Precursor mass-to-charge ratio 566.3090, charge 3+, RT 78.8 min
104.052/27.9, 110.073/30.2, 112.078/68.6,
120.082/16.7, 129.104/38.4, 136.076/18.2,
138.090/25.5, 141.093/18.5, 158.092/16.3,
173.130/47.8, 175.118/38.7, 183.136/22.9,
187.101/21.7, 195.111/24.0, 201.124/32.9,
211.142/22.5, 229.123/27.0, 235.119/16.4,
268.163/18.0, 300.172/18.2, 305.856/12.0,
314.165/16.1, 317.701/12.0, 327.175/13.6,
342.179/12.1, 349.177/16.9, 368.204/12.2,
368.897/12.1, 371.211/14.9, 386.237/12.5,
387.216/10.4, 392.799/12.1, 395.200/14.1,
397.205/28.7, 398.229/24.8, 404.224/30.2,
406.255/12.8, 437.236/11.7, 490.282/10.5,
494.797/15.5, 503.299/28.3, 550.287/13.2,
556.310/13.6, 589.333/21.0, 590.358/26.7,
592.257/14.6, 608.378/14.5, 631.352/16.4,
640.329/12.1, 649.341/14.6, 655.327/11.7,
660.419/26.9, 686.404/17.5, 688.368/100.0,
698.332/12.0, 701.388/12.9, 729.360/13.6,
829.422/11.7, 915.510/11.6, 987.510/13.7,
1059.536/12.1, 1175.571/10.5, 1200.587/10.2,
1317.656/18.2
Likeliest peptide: SIVEPLADALGGAVGATR (confidence 90%)
Mods: none; Elemental formula: C73H125N21O25; Theoretical neutral mass: 1695.9155 Da; Precursor mass error: -6.1 ppm; Explained intensity: 28%; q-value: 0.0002; From protein: Electron transfer flavoprotein alpha-subunit (Cgl1231, Q8NR33); Position in protein: 215-232; Neutral mass: 1695.905 Da
Peaks accounted for: y1 (175.118); y4 (404.224); y5 (503.299); y7 (631.352); y8 (688.368); y11 (987.510); b2 (201.124); y1-NH3 (158.092); y6-H2O (556.310); a2 (173.130); PLAD internal (397.205)

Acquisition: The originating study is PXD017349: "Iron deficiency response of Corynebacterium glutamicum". Sample: Corynebacterium glutamicum ATCC 13032. Conditions of this sample: strain: ATCC 13032; genotype: wild type; material: cells; medium: glucose minimal medium; time: late exponential phase; treatment: regular iron; dose: 36 µM iron. The enzyme used for digestion was trypsin. Acquisition instrument: TripleTOF 6600.